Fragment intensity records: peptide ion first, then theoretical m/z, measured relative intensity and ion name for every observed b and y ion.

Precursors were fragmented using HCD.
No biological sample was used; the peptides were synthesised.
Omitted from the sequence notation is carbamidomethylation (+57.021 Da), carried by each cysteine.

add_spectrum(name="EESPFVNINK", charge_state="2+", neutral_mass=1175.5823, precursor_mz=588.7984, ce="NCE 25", peaks=[(147.11, 8, "y1+"), (259.09, 26, "b2+"), (261.16, 18, "y2+"), (346.12, 13, "b3+"), (367.71, 2, "y6++"), (374.24, 9, "y3+"), (416.24, 100, "y7++"), (459.76, 48, "y8++"), (488.28, 64, "y4+"), (587.35, 29, "y5+"), (689.31, 3, "b6+"), (734.42, 17, "y6+"), (831.47, 75, "y7+"), (916.44, 2, "b8+"), (918.50, 50, "y8+")])

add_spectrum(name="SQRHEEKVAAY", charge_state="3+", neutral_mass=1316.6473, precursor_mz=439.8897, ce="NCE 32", peaks=[(182.08, 100, "y1+"), (216.10, 4, "b2+"), (253.12, 20, "y2+"), (255.13, 9, "b4++"), (319.65, 9, "b5++"), (372.20, 15, "b3+"), (384.18, 13, "b6++"), (405.21, 3, "y7++"), (448.22, 46, "b7++"), (497.76, 31, "b8++"), (509.26, 19, "b4+"), (533.28, 43, "b9++"), (551.79, 3, "y9++"), (568.79, 19, "b10++"), (615.81, 2, "y10++"), (638.30, 16, "b5+"), (767.34, 33, "b6+"), (809.40, 2, "y7+"), (895.44, 11, "b7+")])

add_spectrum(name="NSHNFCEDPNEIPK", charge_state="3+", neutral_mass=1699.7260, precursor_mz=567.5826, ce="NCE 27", peaks=[(147.11, 10, "y1+"), (244.17, 51, "y2+"), (300.63, 11, "b5++"), (339.14, 3, "b3+"), (349.20, 60, "y6++"), (357.25, 4, "y3+"), (380.65, 3, "b6++"), (406.71, 10, "y7++"), (445.17, 3, "b7++"), (453.18, 12, "b4+"), (486.29, 3, "y4+"), (502.68, 18, "b8++"), (600.25, 25, "b5+"), (600.34, 7, "y5+"), (672.75, 11, "b11++"), (697.39, 100, "y6+"), (760.28, 22, "b6+"), (793.85, 3, "y13++"), (812.41, 26, "y7+"), (889.33, 11, "b7+"), (941.46, 20, "y8+"), (1004.35, 29, "b8+")])

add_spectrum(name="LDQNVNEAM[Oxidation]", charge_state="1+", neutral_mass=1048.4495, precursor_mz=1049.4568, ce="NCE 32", peaks=[(166.05, 45, "y1+"), (229.12, 22, "b2+"), (237.09, 80, "y2+"), (357.18, 57, "b3+"), (471.22, 100, "b4+"), (480.18, 50, "y4+"), (570.29, 99, "b5+"), (684.33, 15, "b6+"), (813.37, 53, "b7+")])

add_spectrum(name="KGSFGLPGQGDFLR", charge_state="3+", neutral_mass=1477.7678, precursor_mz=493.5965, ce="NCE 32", peaks=[(175.12, 19, "y1+"), (186.12, 4, "b2+"), (218.14, 1, "y3++"), (273.16, 3, "b3+"), (288.20, 11, "y2+"), (344.19, 2, "b7++"), (368.19, 2, "y6++"), (372.71, 1, "b8++"), (420.22, 3, "b4+"), (435.27, 41, "y3+"), (445.23, 52, "y8++"), (465.25, 1, "b10++"), (477.25, 21, "b5+"), (550.30, 13, "y4+"), (590.33, 100, "b6+"), (607.32, 81, "y5+"), (735.38, 18, "y6+"), (744.40, 13, "b8+"), (792.40, 48, "y7+"), (889.45, 13, "y8+")])

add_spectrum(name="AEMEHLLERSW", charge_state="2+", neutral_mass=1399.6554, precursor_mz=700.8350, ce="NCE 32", peaks=[(201.09, 46, "b2+"), (205.10, 8, "y1+"), (292.13, 7, "y2+"), (332.13, 12, "b3+"), (448.23, 23, "y3+"), (461.17, 6, "b4+"), (470.75, 58, "y7++"), (535.27, 12, "y8++"), (555.27, 16, "b9++"), (577.27, 37, "y4+"), (598.23, 33, "b5+"), (598.79, 9, "b10++"), (600.80, 35, "y9++"), (665.32, 13, "y10++"), (690.36, 99, "y5+"), (711.31, 22, "b6+"), (803.44, 100, "y6+"), (824.40, 8, "b7+"), (940.50, 68, "y7+"), (953.44, 5, "b8+"), (1069.54, 28, "y8+"), (1109.54, 2, "b9+"), (1200.58, 21, "y9+"), (1329.63, 1, "y10+")])

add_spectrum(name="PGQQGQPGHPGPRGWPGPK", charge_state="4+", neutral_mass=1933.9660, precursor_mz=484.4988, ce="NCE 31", peaks=[(147.11, 8, "y1+"), (155.08, 6, "b2+"), (244.17, 8, "y2+"), (283.14, 14, "b3+"), (301.19, 1, "y3+"), (395.88, 2, "y11+++"), (398.24, 8, "y4+"), (411.20, 10, "b4+"), (432.22, 1, "b13+++"), (444.21, 4, "b9++"), (447.24, 21, "y13+++"), (468.22, 10, "b5+"), (513.25, 2, "b15+++"), (521.25, 1, "b11++"), (524.79, 61, "y10++"), (545.60, 4, "b16+++"), (564.61, 6, "b17+++"), (593.32, 12, "y11++"), (594.30, 3, "y17+++"), (596.28, 8, "b6+"), (613.31, 4, "y18+++"), (621.83, 14, "y12++"), (641.34, 2, "y6+"), (647.82, 1, "b13++"), (670.35, 100, "y13++"), (734.38, 1, "y14++"), (750.35, 3, "b8+"), (762.89, 7, "y15++"), (826.92, 2, "y16++"), (951.52, 2, "y9+"), (1048.57, 13, "y10+")])

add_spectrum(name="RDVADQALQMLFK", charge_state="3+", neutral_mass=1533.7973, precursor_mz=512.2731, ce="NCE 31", peaks=[(147.11, 29, "y1+"), (221.62, 7, "b4++"), (272.14, 4, "b2+"), (279.14, 11, "b5++"), (294.18, 39, "y2+"), (333.69, 3, "y5++"), (343.17, 14, "b6++"), (371.20, 34, "b3+"), (378.69, 15, "b7++"), (390.23, 10, "y6++"), (407.27, 20, "y3+"), (425.75, 2, "y7++"), (435.23, 4, "b8++"), (442.24, 49, "b4+"), (499.26, 4, "b9++"), (538.31, 37, "y4+"), (557.27, 100, "b5+"), (564.78, 4, "b10++"), (666.36, 70, "y5+"), (685.33, 84, "b6+"), (756.36, 84, "b7+"), (779.45, 79, "y6+"), (850.49, 47, "y7+"), (869.45, 8, "b8+"), (978.54, 2, "y8+"), (997.51, 7, "b9+"), (1128.55, 5, "b10+")])